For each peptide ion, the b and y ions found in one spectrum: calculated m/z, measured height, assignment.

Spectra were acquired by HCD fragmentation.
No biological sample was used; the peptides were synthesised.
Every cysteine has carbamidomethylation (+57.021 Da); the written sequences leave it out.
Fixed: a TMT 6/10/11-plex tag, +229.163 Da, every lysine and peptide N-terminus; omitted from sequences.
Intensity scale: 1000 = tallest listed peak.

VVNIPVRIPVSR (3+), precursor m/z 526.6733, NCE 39
MZ:175.12 | h:500 | annotation:y1
MZ:229.64 | h:40 | annotation:y4²⁺
MZ:262.15 | h:50 | annotation:y2
MZ:329.24 | h:240 | annotation:b1
MZ:364.23 | h:30 | annotation:y6²⁺
MZ:413.77 | h:30 | annotation:y7²⁺
MZ:428.31 | h:210 | annotation:b2
MZ:458.27 | h:420 | annotation:y4
MZ:462.29 | h:110 | annotation:y8²⁺
MZ:504.33 | h:330 | annotation:b7²⁺
MZ:518.83 | h:60 | annotation:y9²⁺
MZ:542.35 | h:1000 | annotation:b3
MZ:560.87 | h:170 | annotation:b8²⁺
MZ:571.36 | h:210 | annotation:y5
MZ:575.86 | h:60 | annotation:y10²⁺
MZ:609.40 | h:70 | annotation:b9²⁺
MZ:625.39 | h:220 | annotation:y11²⁺
MZ:655.43 | h:450 | annotation:b4
MZ:658.93 | h:200 | annotation:b10²⁺
MZ:702.45 | h:210 | annotation:b11²⁺
MZ:851.56 | h:30 | annotation:b6
MZ:923.58 | h:20 | annotation:y8

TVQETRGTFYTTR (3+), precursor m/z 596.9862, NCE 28
MZ:175.12 | h:218 | annotation:y1
MZ:276.17 | h:23 | annotation:y2
MZ:331.22 | h:34 | annotation:b1
MZ:377.21 | h:23 | annotation:y3
MZ:430.29 | h:69 | annotation:b2
MZ:472.77 | h:115 | annotation:b6²⁺
MZ:540.28 | h:46 | annotation:y4
MZ:551.79 | h:1000 | annotation:y9²⁺
MZ:558.34 | h:80 | annotation:b3
MZ:625.34 | h:57 | annotation:b9²⁺
MZ:687.39 | h:483 | annotation:b4
MZ:706.87 | h:69 | annotation:b10²⁺
MZ:729.87 | h:23 | annotation:y12²⁺
MZ:757.40 | h:57 | annotation:b11²⁺
MZ:807.92 | h:57 | annotation:b12²⁺
MZ:845.42 | h:92 | annotation:y7

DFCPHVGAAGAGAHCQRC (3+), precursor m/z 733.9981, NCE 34
MZ:179.05 | h:140 | annotation:y1
MZ:345.20 | h:220 | annotation:b1
MZ:380.65 | h:50 | annotation:y5²⁺
MZ:443.71 | h:1000 | annotation:b5²⁺
MZ:463.21 | h:30 | annotation:y3
MZ:492.27 | h:140 | annotation:b2
MZ:493.24 | h:110 | annotation:b6²⁺
MZ:521.75 | h:390 | annotation:b7²⁺
MZ:544.23 | h:30 | annotation:y10²⁺
MZ:557.27 | h:240 | annotation:b8²⁺
MZ:592.79 | h:110 | annotation:b9²⁺
MZ:621.30 | h:110 | annotation:b10²⁺
MZ:623.24 | h:80 | annotation:y4
MZ:652.30 | h:670 | annotation:b3
MZ:657.79 | h:30 | annotation:y13²⁺
MZ:685.33 | h:60 | annotation:b12²⁺
MZ:720.85 | h:30 | annotation:b13²⁺
MZ:749.35 | h:60 | annotation:b4
MZ:760.30 | h:100 | annotation:y5
MZ:831.33 | h:40 | annotation:y6
MZ:886.41 | h:100 | annotation:b5
MZ:888.36 | h:140 | annotation:y7
MZ:959.39 | h:60 | annotation:y8
MZ:985.48 | h:40 | annotation:b6
MZ:1016.41 | h:240 | annotation:y9
MZ:1087.45 | h:130 | annotation:y10
MZ:1158.49 | h:80 | annotation:y11
MZ:1215.51 | h:450 | annotation:y12
MZ:1314.58 | h:140 | annotation:y13

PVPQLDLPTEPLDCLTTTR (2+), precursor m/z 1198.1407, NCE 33
MZ:175.12 | h:50 | annotation:y1
MZ:276.17 | h:20 | annotation:y2
MZ:327.22 | h:30 | annotation:b1
MZ:377.21 | h:20 | annotation:y3
MZ:426.29 | h:1000 | annotation:b2
MZ:478.26 | h:20 | annotation:y4
MZ:591.35 | h:10 | annotation:y5
MZ:651.40 | h:90 | annotation:b4
MZ:751.38 | h:310 | annotation:y6
MZ:764.49 | h:70 | annotation:b5
MZ:866.40 | h:20 | annotation:y7
MZ:879.51 | h:380 | annotation:b6
MZ:985.50 | h:30 | annotation:y17²⁺
MZ:992.60 | h:160 | annotation:b7
MZ:1076.54 | h:150 | annotation:y9
MZ:1205.58 | h:10 | annotation:y10
MZ:1319.74 | h:60 | annotation:b10
MZ:1403.68 | h:110 | annotation:y12
MZ:1516.77 | h:110 | annotation:y13
MZ:1631.79 | h:20 | annotation:y14
MZ:1644.90 | h:30 | annotation:b13
MZ:1969.99 | h:40 | annotation:y17

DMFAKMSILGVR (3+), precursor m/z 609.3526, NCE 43
MZ:175.12 | h:1000 | annotation:y1
MZ:274.19 | h:50 | annotation:y2
MZ:331.21 | h:150 | annotation:y3
MZ:345.20 | h:900 | annotation:b1
MZ:444.29 | h:160 | annotation:y4
MZ:476.24 | h:430 | annotation:b2
MZ:526.30 | h:520 | annotation:b5²⁺
MZ:557.38 | h:100 | annotation:y5
MZ:566.86 | h:30 | annotation:y8²⁺
MZ:591.82 | h:270 | annotation:b6²⁺
MZ:602.38 | h:40 | annotation:y9²⁺
MZ:623.31 | h:400 | annotation:b3
MZ:635.34 | h:530 | annotation:b7²⁺
MZ:644.41 | h:180 | annotation:y6
MZ:675.91 | h:40 | annotation:y10²⁺
MZ:691.88 | h:120 | annotation:b8²⁺
MZ:694.34 | h:310 | annotation:b4
MZ:741.43 | h:70 | annotation:y11²⁺
MZ:748.42 | h:50 | annotation:b9²⁺
MZ:775.45 | h:180 | annotation:y7
MZ:776.94 | h:40 | annotation:b10²⁺
MZ:826.47 | h:40 | annotation:b11²⁺
MZ:1051.60 | h:10 | annotation:b5
MZ:1132.71 | h:30 | annotation:y8
MZ:1182.64 | h:10 | annotation:b6
MZ:1203.74 | h:30 | annotation:y9
MZ:1269.67 | h:10 | annotation:b7